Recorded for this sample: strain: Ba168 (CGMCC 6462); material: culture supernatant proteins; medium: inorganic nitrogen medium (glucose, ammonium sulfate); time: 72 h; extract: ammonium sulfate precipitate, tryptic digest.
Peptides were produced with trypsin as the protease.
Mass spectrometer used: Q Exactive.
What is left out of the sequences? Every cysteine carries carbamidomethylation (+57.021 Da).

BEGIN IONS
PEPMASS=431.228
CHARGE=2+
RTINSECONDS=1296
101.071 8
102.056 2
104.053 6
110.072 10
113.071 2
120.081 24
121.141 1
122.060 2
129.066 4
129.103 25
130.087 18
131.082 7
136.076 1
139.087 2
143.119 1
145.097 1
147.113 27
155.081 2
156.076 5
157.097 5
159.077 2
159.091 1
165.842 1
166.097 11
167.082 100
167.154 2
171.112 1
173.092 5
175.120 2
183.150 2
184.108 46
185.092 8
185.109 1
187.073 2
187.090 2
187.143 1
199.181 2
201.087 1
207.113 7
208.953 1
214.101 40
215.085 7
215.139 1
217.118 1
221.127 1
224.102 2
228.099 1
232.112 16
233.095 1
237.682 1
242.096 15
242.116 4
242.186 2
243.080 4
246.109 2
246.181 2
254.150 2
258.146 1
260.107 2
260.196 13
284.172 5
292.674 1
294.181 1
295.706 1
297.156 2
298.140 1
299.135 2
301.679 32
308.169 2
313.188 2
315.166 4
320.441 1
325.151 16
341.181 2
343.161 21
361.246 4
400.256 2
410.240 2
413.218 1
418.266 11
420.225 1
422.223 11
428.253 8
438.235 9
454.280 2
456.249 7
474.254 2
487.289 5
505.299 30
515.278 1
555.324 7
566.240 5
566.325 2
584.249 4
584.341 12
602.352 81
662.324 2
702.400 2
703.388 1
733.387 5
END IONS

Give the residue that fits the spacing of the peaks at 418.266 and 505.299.
The observed gap, 87.033, agrees with the residue mass of serine (S), 87.032.

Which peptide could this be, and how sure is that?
{"QMPSGTLK": "99%"}

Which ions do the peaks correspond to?
147.113 -> y1, 260.196 -> y2, 361.246 -> y3, 418.266 -> y4, 505.299 -> y5, 602.352 -> y6, 301.679 -> y6++, 733.387 -> y7, 260.107 -> b2, 129.103 -> y1-H2O, 130.087 -> y1-NH3, 242.186 -> y2-H2O, 400.256 -> y4-H2O, 487.289 -> y5-H2O, 584.341 -> y6-H2O, 292.674 -> y6-H2O++, 242.096 -> b2-H2O, 243.080 -> b2-NH3, 584.249 -> b6-H2O, 101.071 -> a1, 232.112 -> a2, 422.223 -> precursor-H2O++, 224.102 -> int(PSG-H2O), 228.099 -> int(SGT-H2O), 242.116 -> int(PSG), 246.109 -> int(SGT), 343.161 -> int(PSGT), 456.249 -> int(PSGTL), 104.053 -> imm(M)